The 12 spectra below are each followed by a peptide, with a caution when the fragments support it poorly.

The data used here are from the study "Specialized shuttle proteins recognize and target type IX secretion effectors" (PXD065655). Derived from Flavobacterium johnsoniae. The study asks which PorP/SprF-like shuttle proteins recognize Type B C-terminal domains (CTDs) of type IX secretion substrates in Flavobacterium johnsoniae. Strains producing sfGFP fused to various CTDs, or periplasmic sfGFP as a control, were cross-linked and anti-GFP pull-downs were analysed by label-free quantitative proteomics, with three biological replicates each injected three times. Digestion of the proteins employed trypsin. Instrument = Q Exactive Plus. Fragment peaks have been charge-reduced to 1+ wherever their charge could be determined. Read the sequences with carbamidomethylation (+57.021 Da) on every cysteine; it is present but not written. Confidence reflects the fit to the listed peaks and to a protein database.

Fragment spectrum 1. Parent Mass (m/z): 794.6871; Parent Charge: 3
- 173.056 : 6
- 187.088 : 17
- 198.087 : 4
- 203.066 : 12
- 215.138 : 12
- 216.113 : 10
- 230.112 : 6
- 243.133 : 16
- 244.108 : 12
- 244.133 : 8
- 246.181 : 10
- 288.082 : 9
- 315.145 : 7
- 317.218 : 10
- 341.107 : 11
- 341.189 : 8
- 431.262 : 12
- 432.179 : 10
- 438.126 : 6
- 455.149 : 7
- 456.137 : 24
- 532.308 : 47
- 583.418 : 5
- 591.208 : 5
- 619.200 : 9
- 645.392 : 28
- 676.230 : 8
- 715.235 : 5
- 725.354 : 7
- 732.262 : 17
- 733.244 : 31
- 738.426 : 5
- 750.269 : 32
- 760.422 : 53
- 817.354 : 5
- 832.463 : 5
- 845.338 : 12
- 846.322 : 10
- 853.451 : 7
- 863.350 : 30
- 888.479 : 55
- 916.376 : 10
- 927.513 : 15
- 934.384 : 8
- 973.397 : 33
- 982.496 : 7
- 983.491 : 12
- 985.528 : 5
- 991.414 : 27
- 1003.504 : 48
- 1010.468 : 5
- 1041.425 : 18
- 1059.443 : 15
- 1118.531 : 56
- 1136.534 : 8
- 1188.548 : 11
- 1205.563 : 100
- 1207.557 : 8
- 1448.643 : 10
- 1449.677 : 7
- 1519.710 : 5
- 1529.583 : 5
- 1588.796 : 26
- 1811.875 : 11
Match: QGN(deam)GDYGGIAGWSDDGADITNAVK
Confidence in the match: 0.95
Observed mass: 2381.039 Da; Residues the ladder does not order: Q1-G8, G16-A17, V23-K24
Annotated peaks: 173.056 = internal GN(deam), 203.066 = internal SD, 215.138 = internal IT, 216.113 = internal GW-CO, 244.108 = internal GW, 246.181 = y2, 288.082 = internal N(deam)GD, 315.145 = internal AGW, 317.218 = y3, 341.107 = b4-NH3, 431.262 = y4, 455.149 = b5-H2O, 456.137 = b5-NH3, 532.308 = y5, 619.200 = b6-NH3, 645.392 = y6, 732.262 = b8-H2O, 733.244 = b8-NH3, 750.269 = b8, 760.422 = y7, 845.338 = b9-H2O, 846.322 = b9-NH3, 863.350 = b9, 888.479 = y9, 916.376 = b10-H2O, 934.384 = b10, 973.397 = b11-H2O, 991.414 = b11, 1003.504 = y10, 1118.531 = y11, 1188.548 = y12-NH3, 1205.563 = y12, 1519.710 = y15

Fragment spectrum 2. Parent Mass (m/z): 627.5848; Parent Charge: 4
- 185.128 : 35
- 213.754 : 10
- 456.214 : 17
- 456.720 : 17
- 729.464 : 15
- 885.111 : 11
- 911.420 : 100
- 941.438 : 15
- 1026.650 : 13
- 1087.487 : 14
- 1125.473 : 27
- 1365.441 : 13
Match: IALVTKPGVTM(ox)ADLGIPDDGDHKK
Confidence in the match: 0.55
Observed mass: 2506.310 Da
Annotated peaks: 185.128 = b2, 456.214 = y8++, 456.720 = y8++ isotope, 911.420 = y8, 941.438 = y18++

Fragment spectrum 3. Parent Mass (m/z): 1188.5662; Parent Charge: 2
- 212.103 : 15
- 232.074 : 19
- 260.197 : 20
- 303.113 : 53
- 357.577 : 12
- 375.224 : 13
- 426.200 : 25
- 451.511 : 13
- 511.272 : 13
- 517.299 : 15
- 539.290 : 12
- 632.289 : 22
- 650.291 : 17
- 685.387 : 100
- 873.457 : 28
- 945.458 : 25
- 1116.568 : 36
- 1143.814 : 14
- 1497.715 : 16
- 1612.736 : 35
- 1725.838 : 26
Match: ACAVTFIDYFANESTPAAADIK with an M+1 precursor
Confidence in the match: 0.50
Other contenders: ACAVTFIDYFANESTPAAADLK with an M+1 precursor (0.50)
The I/L forms fit the peaks equally well.
Observed mass: 2375.118 Da (M+1 peak)
Annotated peaks (best match): 232.074 = b2, 260.197 = y2, 303.113 = b3, 375.224 = y3, 426.200 = internal PAAAD, 517.299 = y5, 632.289 = b6-H2O, 650.291 = b6, 685.387 = y7, 873.457 = y9, 1116.568 = y11, 1497.715 = y14, 1612.736 = y15, 1725.838 = y16

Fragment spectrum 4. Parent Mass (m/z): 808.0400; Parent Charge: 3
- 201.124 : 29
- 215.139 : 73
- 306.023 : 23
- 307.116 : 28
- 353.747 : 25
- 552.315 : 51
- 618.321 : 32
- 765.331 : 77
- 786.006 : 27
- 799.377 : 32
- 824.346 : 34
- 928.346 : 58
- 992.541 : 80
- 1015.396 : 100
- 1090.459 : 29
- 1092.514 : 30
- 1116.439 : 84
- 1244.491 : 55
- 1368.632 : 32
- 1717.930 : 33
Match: VTITHPETLWGATSM(diox)TDEDASK
Confidence in the match: 0.35
Observed mass: 2421.098 Da
Annotated peaks: 201.124 = b2, 215.139 = internal TI, 552.315 = b5, 618.321 = b11++, 765.331 = y7, 928.346 = y8, 992.541 = b9, 1015.396 = y9, 1116.439 = y10, 1244.491 = y12

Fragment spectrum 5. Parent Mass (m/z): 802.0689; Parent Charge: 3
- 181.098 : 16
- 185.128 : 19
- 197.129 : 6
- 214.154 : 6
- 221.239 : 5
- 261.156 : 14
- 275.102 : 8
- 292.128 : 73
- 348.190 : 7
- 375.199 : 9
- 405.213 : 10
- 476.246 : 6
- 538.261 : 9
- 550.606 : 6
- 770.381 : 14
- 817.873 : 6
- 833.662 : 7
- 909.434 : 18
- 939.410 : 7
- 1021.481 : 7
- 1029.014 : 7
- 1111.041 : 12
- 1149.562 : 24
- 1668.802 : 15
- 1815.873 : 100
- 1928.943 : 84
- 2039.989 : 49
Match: ALYQIFEAYRPINSAEYNNK
Confidence in the match: 0.99
Protein's organism: Flavobacterium johnsoniae; Observed mass: 2403.185 Da; Residues the ladder does not order: A1-L2, A8-R10, P11-I12, N13-E16, N19-K20
Annotated peaks: 185.128 = b2, 261.156 = y2, 292.128 = internal YQ, 348.190 = b3, 375.199 = y3, 405.213 = internal LYQ, 476.246 = b4, 538.261 = y4, 770.381 = y13++, 939.410 = y8, 1029.014 = y17++, 1149.562 = y10, 1668.802 = y14, 1815.873 = y15, 1928.943 = y16, 2039.989 = y17-NH3

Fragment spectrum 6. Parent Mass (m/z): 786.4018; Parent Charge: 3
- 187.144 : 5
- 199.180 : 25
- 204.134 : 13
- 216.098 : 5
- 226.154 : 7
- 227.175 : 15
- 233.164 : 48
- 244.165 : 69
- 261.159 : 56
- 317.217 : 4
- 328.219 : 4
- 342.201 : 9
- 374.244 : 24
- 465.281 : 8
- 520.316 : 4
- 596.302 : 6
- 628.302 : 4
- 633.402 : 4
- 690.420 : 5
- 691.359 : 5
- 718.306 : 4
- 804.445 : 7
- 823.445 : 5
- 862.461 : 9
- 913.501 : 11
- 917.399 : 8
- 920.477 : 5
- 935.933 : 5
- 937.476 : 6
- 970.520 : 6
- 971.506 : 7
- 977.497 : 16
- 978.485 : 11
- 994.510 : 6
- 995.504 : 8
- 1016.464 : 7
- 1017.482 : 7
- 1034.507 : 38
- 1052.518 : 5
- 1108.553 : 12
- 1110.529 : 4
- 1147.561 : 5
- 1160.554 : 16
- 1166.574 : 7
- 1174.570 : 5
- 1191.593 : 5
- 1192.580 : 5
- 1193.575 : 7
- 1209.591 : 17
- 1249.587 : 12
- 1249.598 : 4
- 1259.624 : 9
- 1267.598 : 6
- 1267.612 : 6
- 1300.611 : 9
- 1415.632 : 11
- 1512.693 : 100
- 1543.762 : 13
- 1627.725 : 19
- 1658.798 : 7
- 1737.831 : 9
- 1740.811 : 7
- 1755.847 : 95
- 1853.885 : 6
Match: FILLDPN(deam)GNIVSSDATRPSDPK
Confidence in the match: 0.85
Protein's organism: Flavobacterium johnsoniae; Observed mass: 2356.184 Da; Residues the ladder does not order: F1-I2, P6-N7, G8-I10, S12-T16, R17-D20, P21-K22
Annotated peaks: 199.180 = internal IL-CO, 226.154 = y2-H2O, 227.175 = internal IL, 233.164 = a2, 244.165 = y2, 261.159 = b2, 342.201 = internal LLD, 374.244 = b3, 596.302 = internal PN(deam)GNIV, 935.933 = y18++, 1160.554 = y11, 1259.624 = y12, 1543.762 = y15, 1658.798 = b16, 1737.831 = y17-H2O, 1755.847 = y17

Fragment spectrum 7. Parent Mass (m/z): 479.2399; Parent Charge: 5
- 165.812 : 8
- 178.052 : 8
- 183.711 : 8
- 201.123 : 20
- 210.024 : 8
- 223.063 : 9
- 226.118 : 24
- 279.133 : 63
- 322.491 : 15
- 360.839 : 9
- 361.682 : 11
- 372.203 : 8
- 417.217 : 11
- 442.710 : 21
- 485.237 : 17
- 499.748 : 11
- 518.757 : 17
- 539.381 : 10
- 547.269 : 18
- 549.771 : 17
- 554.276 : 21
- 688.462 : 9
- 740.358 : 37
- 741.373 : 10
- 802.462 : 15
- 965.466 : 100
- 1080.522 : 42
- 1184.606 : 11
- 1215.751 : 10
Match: NDKHNFQLTVTGAPQWHNQR with an M+1 precursor
Confidence in the match: 0.90
Protein's organism: Flavobacterium johnsoniae; Observed mass: 2391.163 Da (M+1 peak); Residues the ladder does not order: N1-Q7, L8-T9, V10-T11, P14-Q15, N18-R20
Annotated peaks: 201.123 = internal TV, 226.118 = internal PQ, 322.491 = y7+++, 417.217 = y3, 442.710 = b7++, 518.757 = y8++, 547.269 = y9++, 549.771 = b9++, 554.276 = y4, 740.358 = y5, 965.466 = y7, 1080.522 = b9-H2O

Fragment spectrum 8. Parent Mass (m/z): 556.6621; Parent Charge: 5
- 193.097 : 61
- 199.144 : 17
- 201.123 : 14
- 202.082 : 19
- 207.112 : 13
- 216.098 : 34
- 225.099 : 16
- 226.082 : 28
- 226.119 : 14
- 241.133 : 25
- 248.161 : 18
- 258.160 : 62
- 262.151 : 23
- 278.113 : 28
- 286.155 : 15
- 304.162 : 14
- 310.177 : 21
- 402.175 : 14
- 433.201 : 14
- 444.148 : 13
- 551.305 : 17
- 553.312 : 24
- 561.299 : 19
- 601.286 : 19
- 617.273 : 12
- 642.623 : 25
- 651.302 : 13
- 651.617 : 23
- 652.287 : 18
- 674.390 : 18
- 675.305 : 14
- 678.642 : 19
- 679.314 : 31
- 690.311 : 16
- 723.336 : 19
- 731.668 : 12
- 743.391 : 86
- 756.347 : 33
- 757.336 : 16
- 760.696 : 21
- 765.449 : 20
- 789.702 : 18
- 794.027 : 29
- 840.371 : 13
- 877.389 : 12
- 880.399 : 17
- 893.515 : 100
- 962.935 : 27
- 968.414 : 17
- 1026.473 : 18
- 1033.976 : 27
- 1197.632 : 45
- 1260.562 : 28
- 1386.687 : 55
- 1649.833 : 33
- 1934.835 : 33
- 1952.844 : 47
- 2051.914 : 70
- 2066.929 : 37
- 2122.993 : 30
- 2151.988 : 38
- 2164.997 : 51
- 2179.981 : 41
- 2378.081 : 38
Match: unidentified
Observed mass: 2778.274 Da

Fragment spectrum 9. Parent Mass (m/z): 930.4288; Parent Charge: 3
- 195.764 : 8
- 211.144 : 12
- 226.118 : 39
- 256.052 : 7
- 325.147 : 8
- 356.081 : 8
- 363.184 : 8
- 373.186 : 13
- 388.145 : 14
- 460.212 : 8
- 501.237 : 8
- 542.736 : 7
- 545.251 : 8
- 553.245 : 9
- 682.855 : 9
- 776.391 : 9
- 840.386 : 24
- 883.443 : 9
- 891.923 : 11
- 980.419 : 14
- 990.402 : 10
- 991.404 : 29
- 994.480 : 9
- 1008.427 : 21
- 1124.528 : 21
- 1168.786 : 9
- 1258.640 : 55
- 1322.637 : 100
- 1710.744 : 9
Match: TDGNLGYDTAPQFSPTGNLSW(diox)LQM(ox)K
Confidence in the match: 0.35
Observed mass: 2788.265 Da
Annotated peaks: 226.118 = internal PQ, 373.186 = internal PQF, 388.145 = b4, 501.237 = b5, 776.391 = y6-CH4SO, 840.386 = y6, 990.402 = b10-H2O, 991.404 = b10-NH3, 1008.427 = b10, 1124.528 = y9, 1258.640 = y11-CH4SO, 1322.637 = y11

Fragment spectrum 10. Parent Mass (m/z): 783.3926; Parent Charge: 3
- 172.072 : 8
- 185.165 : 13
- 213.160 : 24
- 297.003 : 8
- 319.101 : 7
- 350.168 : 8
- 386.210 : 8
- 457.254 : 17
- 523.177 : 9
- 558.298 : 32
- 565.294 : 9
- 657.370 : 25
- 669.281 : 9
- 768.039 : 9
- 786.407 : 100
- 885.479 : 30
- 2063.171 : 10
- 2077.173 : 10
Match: IVLQDTNNSTNDFVEVTANPR with an M+1 precursor
Confidence in the match: 0.80
Observed mass: 2347.156 Da (M+1 peak)
Annotated peaks: 185.165 = a2, 213.160 = b2, 386.210 = y3, 457.254 = y4, 558.298 = y5, 565.294 = y10-H2O++, 657.370 = y6, 786.407 = y7, 885.479 = y8

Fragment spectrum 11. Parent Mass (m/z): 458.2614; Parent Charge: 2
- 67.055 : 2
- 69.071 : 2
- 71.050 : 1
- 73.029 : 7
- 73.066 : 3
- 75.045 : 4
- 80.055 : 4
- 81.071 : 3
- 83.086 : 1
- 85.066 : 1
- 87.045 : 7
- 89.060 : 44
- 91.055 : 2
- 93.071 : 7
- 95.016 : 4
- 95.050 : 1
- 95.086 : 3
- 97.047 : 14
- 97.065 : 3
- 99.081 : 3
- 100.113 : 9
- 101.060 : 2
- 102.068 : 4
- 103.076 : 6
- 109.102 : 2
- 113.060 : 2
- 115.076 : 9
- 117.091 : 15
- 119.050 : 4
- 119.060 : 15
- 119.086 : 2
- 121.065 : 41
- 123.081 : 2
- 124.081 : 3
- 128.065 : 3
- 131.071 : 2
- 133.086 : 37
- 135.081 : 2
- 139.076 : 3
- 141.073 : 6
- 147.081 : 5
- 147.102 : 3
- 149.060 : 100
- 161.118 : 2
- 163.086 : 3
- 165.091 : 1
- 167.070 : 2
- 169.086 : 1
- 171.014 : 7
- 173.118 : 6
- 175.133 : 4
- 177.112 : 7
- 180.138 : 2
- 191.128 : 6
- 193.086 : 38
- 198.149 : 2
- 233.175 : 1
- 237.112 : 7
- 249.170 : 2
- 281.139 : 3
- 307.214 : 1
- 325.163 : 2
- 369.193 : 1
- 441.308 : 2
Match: VAVLEQEK
Confidence in the match: 0.30
Observed mass: 914.508 Da
Annotated peaks: -

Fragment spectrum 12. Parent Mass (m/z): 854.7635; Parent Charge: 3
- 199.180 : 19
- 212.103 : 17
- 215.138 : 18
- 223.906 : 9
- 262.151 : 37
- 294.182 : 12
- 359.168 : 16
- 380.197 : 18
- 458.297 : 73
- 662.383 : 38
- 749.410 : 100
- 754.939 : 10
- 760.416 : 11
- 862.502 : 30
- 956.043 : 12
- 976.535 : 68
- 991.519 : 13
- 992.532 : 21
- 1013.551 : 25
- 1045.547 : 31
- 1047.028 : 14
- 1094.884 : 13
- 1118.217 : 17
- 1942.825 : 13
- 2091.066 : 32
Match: ELKPNFYVFDM(ox)GQNLSGFPTIK with an M+1 precursor
Confidence in the match: 0.90
Protein's organism: Flavobacterium johnsoniae; Observed mass: 2561.269 Da (M+1 peak); Residues the ladder does not order: E1-V8, F9-Q13, G17-F18, P19-K22
Annotated peaks: 212.103 = internal PN, 215.138 = a2, 294.182 = y5-H2O++, 359.168 = internal PNF, 458.297 = y4, 662.383 = y6, 749.410 = y7, 862.502 = y8, 976.535 = y9, 991.519 = b8